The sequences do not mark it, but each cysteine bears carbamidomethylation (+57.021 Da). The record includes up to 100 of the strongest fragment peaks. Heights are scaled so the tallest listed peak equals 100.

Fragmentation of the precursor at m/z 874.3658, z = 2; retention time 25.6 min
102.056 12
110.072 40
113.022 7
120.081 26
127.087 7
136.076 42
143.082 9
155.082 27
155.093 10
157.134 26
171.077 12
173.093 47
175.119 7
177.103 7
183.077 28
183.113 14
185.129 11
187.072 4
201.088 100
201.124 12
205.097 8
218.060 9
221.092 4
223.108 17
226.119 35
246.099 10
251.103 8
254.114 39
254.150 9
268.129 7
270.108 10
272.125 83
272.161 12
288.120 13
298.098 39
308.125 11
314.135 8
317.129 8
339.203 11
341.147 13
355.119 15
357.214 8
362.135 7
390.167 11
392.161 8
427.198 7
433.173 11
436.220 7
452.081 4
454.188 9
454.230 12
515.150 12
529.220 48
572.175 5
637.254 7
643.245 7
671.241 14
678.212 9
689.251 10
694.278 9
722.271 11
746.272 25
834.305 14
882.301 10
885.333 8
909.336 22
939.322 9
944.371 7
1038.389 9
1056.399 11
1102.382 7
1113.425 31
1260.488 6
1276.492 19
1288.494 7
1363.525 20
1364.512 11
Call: EAALSYGFYGCHCGVG [99%]
Modified residues: only the fixed ones
Chemical formula: C76H106N20O24S2
Monoisotopic mass: 1746.7130 Da
Share of listed intensity explained: 69%
Protein match: Phospholipase A2, membrane associated (PLA2G2A, P14555)
Location: 36-51
Organism: Homo sapiens
Specificity: one end was not made by the enzyme
Residues whose order the peaks leave open: E1-A2, C13-G16
Peak identities: a1 = 102.06; imm(H) = 110.07; imm(F) = 120.08; imm(Y) = 136.08; AA internal = 143.08; AL-CO internal = 157.13; a2 = 173.09; GF-CO internal = 177.10; b2-H2O = 183.08; LS-H2O internal = 183.11; AL internal = 185.13; b2 = 201.09; LS internal = 201.12; GF internal = 205.10; GC internal = 218.06; YG internal = 221.09; SY-CO internal = 223.11; SY internal = 251.10; b3-H2O = 254.11; ALS-H2O internal = 254.15; b3 = 272.13; ALS internal = 272.16; CH internal = 298.10; SYG internal = 308.13; CGV internal = 317.13; GCH internal = 355.12; y4 = 392.16; HCGV internal = 454.19; b5-H2O = 454.23; GCHC internal = 515.15; y5 = 529.22; y6 = 689.25; y7 = 746.27; y8 = 909.34; y9 = 1056.40; y10 = 1113.43; y11 = 1276.49; y12 = 1363.53

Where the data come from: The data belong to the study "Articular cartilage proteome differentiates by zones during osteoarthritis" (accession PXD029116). Origin (species): Homo sapiens. The sample: material: articular cartilage; extract: deep zone. Proteolytic enzyme: trypsin. Instrument: Q Exactive.